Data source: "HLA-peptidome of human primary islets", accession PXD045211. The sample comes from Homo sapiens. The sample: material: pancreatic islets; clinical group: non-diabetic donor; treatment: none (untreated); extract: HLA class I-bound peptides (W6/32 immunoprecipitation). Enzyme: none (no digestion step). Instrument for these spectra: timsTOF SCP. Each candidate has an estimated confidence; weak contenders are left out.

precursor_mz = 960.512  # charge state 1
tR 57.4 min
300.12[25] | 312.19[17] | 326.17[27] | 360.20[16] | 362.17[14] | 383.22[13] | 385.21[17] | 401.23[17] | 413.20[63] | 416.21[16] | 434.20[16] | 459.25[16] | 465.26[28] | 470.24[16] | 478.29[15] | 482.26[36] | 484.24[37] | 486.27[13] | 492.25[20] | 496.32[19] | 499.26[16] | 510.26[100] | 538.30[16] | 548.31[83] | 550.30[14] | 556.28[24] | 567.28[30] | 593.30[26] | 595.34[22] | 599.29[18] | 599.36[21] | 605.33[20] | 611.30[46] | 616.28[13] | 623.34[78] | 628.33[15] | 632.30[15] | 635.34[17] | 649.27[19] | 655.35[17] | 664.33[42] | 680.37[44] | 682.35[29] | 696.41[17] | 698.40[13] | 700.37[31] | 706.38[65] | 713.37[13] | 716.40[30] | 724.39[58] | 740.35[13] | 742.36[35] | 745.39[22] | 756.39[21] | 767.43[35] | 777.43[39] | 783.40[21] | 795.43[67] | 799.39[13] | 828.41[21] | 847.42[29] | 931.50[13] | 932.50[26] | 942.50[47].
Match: IPDSPITAF, probability 99%
Modifications: none; Chemical formula: C45H69N9O14; Theoretical neutral mass: 959.4964 Da; Backbone bonds with an ion: 7 of 8; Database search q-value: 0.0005; Species: Homo sapiens; Observed mass: 959.505 Da
Interpreted peaks: PDS internal = 300.12; PIT internal = 312.19; b(3) = 326.17; a(4) = 385.21; b(4) = 413.20; a(5) = 482.26; b(5)-H2O = 492.25; b(5) = 510.26; y(5) = 548.31; a(6) = 595.34; b(6)-H2O = 605.33; PDSPIT internal = 611.30; b(6) = 623.34; y(6) = 635.34; b(7)-H2O = 706.38; b(7) = 724.39; a(8) = 767.43; b(8)-H2O = 777.43; b(8) = 795.43; y(8) = 847.42; prec-H2O = 942.50